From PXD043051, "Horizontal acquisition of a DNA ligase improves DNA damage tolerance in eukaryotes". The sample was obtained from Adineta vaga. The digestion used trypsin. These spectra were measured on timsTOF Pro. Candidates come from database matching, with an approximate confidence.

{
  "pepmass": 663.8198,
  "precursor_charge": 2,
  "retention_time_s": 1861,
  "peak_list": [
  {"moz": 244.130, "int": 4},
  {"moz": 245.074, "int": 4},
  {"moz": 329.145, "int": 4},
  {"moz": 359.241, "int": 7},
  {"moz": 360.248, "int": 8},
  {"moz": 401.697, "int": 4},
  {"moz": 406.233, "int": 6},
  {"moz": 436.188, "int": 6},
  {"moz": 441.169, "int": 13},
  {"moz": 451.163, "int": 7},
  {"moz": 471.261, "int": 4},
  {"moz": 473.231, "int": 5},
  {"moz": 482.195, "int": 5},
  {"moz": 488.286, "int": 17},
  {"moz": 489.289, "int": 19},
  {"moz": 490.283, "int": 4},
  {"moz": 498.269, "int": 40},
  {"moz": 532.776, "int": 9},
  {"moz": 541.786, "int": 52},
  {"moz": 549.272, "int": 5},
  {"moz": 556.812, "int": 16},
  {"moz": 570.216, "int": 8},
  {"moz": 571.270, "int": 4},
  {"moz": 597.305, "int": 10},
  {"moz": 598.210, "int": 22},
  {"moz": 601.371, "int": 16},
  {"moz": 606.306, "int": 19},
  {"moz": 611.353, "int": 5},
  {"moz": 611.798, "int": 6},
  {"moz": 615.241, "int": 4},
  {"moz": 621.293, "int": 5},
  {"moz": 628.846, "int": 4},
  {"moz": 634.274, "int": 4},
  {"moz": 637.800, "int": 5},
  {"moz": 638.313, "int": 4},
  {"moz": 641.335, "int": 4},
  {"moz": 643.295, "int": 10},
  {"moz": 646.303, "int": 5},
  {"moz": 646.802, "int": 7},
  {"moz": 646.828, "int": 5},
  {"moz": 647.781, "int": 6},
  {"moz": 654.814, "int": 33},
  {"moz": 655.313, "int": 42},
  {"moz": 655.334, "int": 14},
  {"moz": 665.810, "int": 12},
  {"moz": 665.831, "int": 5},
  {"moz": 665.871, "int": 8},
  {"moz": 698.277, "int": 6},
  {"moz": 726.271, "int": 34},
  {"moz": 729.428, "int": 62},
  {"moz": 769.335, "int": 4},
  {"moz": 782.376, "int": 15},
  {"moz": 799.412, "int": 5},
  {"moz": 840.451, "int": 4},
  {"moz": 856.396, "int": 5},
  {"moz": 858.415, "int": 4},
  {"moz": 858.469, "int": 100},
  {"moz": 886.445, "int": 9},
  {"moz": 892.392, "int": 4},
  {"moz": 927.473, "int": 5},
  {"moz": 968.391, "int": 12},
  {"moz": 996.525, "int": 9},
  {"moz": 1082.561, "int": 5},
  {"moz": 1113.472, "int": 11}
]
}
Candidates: {"DESHEQIEALR": "firm, 99%"}
Formula: C54H87N17O22
Calculated monoisotopic mass: 1325.6212 Da
Backbone bonds with an ion: 8 of 10
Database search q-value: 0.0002
Cleavage: one end was not made by the enzyme
Order not shown by the fragments: A9-R11
Marked peaks:
359.24 → y3
488.29 → y4
601.37 → y5
729.43 → y6
858.47 → y7
498.27 → y8^2
1082.56 → y9
541.79 → y9^2
606.31 → y10^2
245.07 → b2
598.21 → b5
726.27 → b6
968.39 → b8
471.26 → y4-17
840.45 → y7-18
532.78 → y9-18^2
597.31 → y10-18^2
451.16 → b4-18
570.22 → a5
698.28 → a6
654.81 → p-18^2
655.31 → p-17^2